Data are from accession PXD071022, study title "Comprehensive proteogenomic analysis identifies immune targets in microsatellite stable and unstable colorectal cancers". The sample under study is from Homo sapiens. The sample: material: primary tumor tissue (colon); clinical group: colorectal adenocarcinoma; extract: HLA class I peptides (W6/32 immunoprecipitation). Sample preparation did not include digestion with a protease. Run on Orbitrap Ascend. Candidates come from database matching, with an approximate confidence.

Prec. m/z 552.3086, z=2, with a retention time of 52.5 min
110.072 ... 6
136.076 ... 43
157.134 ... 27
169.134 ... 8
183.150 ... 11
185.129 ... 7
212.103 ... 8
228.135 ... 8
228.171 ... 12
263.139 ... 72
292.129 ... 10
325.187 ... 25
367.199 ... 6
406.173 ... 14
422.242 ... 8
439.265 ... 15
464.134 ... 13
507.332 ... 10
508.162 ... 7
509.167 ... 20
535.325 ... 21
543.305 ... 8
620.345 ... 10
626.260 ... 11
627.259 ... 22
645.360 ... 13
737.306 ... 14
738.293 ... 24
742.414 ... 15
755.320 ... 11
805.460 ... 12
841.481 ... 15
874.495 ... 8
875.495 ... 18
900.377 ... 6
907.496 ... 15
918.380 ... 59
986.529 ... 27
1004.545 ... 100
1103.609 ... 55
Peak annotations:
| m/z | ion |
|---|---|
| 263.139 | y2 +PF |
| 620.345 | y5 +QKT |
| 907.496 | y8 +STV |
| 1004.545 | y9 +P |
| 841.481 | b8 |
| 986.529 | y9-H2O |
| 367.199 | b4-H2O |
| 169.134 | a2 |
| 543.305 | parent-H2O^2 |
| 1103.609 | parent |
First choice: VPSTVQKTPF
Estimated confidence: very likely
Not ruled out: none in contention
Theoretical neutral mass: 1102.6023 Da | Explained intensity: 40% | Bond coverage: 4 of 9 | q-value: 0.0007 | Residues whose order the peaks leave open: S3-V5, Q6-T8, P9-F10